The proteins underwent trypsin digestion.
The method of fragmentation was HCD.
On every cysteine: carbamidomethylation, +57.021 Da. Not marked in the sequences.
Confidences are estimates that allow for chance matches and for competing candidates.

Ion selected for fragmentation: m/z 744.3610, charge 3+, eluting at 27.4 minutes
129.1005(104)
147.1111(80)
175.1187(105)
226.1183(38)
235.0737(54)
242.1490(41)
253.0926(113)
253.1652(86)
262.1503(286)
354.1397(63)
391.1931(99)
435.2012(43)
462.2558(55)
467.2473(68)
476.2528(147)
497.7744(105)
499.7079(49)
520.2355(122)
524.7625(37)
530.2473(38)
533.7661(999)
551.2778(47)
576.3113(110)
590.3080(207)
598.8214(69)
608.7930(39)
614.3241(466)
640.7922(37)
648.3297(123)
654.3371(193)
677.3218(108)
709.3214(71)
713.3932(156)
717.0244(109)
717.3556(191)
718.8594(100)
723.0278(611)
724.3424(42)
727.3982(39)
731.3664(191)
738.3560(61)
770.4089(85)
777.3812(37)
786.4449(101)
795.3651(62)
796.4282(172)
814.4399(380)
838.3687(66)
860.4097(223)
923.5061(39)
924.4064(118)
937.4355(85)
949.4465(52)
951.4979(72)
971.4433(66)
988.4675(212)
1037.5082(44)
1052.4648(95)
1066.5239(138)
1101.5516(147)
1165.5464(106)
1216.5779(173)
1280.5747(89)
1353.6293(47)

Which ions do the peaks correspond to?
b10++ = 533.7661, precursor-CH4SO+++ = 723.0278, b6 = 614.3241, b8 = 814.4399, y2 = 262.1503, y7-CH4SO = 860.4097, y8-CH4SO = 988.4675, b11++ = 590.3080, b12++ = 654.3371, y6-CH4SO = 731.3664, y10-CH4SO = 1216.5779, b8-H2O = 796.4282, b7 = 713.3932, b9++ = 476.2528, y9-CH4SO = 1101.5516, b10 = 1066.5239, y5 = 648.3297, y4 = 520.2355, y7 = 924.4064, int. HD = 253.0926, y11-CH4SO++ = 677.3218, y9 = 1165.5464, y1 = 175.1187, a8 = 786.4449, b13++ = 718.8594, y3 = 391.1931, y8 = 1052.4648, y10 = 1280.5747, b2-NH3 = 253.1652, b9 = 951.4979, y11++ = 709.3214, b9-H2O++ = 467.2473, int. THD = 354.1397, y6 = 795.3651, precursor-H2O+++ = 738.3560, y11-CH4SO = 1353.6293, int. LQ = 242.1490, y10-CH4SO++ = 608.7930, a9 = 923.5061, b10-H2O++ = 524.7625, y10++ = 640.7922

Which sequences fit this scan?
LRGTADVTHDLQEM(+15.99)KEESR (confidence 99%)

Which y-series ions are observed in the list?
y1, y2, y3, y4, y5, y6, y7, y8, y9, y10 and y11.

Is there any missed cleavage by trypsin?
2 in total, after R2 and K15.

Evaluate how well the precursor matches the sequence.
Error in ppm: -1.6 (calculated m/z 744.3622).